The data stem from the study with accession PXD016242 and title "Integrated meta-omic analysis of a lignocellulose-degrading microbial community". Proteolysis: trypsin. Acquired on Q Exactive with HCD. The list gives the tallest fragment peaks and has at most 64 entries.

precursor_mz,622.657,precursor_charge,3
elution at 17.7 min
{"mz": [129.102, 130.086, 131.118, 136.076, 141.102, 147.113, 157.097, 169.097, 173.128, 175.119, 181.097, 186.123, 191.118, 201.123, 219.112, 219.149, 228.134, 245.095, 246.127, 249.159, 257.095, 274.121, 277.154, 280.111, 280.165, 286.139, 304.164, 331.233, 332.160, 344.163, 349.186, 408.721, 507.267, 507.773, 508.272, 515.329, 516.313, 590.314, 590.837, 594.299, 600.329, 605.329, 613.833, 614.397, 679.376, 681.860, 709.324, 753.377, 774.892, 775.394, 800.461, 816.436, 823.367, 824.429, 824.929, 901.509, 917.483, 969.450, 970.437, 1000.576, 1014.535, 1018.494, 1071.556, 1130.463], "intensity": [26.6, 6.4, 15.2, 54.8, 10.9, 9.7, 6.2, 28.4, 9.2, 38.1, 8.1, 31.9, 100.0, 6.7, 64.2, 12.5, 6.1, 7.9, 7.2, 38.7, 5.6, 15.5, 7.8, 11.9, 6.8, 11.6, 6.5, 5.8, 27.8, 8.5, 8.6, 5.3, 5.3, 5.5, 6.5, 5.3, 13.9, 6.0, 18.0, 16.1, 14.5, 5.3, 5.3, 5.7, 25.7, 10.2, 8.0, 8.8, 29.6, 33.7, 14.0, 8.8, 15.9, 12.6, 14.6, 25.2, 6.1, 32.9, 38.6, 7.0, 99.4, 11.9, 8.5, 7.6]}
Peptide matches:
#1 AFVGEYK(+57.02)PTHYLLDR, 90%
Molecular formula: C87H128N22O24 | Bond coverage: 10 of 14 | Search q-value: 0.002 | Source protein: Pyruvate flavodoxin/ferredoxin oxidoreductase domain protein (Cthe_2392, A3DI15) | Protein positions: 189-203
What each peak is: int(VG-CO) 129.102, imm. Y 136.076, int(VG) 157.097, y(1) 175.119, a(2) 191.118, b(2) 219.112, int(YL-CO) 249.159, int(YL) 277.154, int(VGE) 286.139, int(FVG) 304.164, int(YK(+57.02)) 349.186, y(6)^2 408.721, y(8)^2 507.773, y(8)^2 isotope 508.272, y(4) 516.313, b(10)^2 594.299, y(9)^2 600.329, y(5) 679.376, y(10)^2 681.860, y(12)^2 774.892, y(12)^2 isotope 775.394, y(6) 816.436, y(13)^2 824.429, y(13)^2 isotope 824.929, y(7) 917.483, y(8) 1014.535